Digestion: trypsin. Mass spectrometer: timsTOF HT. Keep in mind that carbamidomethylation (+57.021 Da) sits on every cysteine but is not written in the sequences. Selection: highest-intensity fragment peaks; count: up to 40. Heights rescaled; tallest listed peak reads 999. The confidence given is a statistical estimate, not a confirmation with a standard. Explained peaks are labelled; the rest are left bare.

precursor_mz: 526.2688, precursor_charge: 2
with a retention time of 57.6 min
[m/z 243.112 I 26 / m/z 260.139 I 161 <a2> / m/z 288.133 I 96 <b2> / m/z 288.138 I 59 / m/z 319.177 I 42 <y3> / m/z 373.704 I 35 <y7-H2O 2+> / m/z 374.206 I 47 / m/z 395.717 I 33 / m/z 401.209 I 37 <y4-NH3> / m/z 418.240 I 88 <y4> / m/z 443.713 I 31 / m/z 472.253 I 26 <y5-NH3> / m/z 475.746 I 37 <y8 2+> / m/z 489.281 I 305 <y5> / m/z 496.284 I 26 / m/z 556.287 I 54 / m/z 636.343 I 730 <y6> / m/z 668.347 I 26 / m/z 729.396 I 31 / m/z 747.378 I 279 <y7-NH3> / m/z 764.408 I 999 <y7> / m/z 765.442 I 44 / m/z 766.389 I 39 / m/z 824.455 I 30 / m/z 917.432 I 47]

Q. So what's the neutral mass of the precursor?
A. 1050.523 Da, where the mass equals 2 times (m/z − 1.00728).

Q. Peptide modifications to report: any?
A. No modification to report.

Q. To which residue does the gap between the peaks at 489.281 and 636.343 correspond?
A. Here the gap is 147.062, a match for phenylalanine (F) with its residue mass of 147.068.

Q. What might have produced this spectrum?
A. {"TWQFAVGSR": 0.99}

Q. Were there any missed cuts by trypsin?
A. The peptide contains none.

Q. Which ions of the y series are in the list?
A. y3, y4, y5, y6, y7 and y8.

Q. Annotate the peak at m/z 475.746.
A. Peak m/z 475.746 -> y8 2+: the last 8 residues (WQFAVGSR), charge 2+.

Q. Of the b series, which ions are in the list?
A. b2.